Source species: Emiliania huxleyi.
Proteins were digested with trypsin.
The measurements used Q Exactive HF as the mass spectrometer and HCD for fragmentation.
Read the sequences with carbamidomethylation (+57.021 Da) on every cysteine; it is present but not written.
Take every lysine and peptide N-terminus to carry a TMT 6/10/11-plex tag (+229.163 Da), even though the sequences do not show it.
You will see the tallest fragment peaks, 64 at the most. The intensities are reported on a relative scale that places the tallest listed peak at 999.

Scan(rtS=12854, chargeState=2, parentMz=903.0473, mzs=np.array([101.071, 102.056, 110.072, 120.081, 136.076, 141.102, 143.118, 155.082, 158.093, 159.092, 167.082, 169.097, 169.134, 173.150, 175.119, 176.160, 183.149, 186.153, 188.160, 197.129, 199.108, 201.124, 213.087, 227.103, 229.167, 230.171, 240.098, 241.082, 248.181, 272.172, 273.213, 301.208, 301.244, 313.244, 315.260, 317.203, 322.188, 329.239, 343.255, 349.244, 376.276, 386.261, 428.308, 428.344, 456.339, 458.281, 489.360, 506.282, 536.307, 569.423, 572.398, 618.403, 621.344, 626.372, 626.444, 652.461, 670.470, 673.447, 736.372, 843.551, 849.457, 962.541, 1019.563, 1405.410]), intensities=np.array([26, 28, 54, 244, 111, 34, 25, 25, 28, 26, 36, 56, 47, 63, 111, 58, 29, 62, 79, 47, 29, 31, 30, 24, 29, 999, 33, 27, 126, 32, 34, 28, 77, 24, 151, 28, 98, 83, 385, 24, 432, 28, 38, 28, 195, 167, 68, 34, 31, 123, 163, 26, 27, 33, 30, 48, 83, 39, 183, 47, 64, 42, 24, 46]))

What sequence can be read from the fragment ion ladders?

Precursor at m/z 903.0473 and 2+, hence neutral mass 1804.080 Da.

Start at 19.018 (water plus a proton) and follow the y series from the C-terminus:
y1 376.276: +357.258 = K(+229.16)
y3 572.398: +196.122 = possibly P + V
y4 673.447: +101.049 = T
y6 843.551: +170.104 = possibly A + V, or G + L/I
Remainder from the last y ion to MH+: 961.54 = an open gap

Beginning at a proton (1.007), read the b ions from the N-terminus:
b1 343.255: +342.248 = L/I with the terminal +229.16
b2 458.281: +115.026 = D
b3 621.344: +163.063 = Y
b4 736.372: +115.028 = D
b5 849.457: +113.085 = L/I
b6 962.541: +113.084 = L/I
b7 1019.563: +57.022 = G

b 1019.563 plus y 673.447 differs from the neutral mass plus two protons by 113.08 = L/I

Reading, N- to C-terminus: LDYDLLGLT<gap 196.122>K (unresolved stretches are given as masses). L = Leu or Ile.

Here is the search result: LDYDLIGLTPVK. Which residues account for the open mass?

Gap 196.122 -> PV (196.121)
The peptide's calculated mass is 1804.075 Da.

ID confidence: very strong
Peak identities: 230.17 intact tag; 376.28 y1; 343.26 b1; 736.37 b4; 458.28 b2; 572.40 y3; 315.26 a1; 136.08 Imm-Y; 849.46 b5; 843.55 y6; 962.54 b6; 673.45 y4; 621.34 b3; 1019.56 b7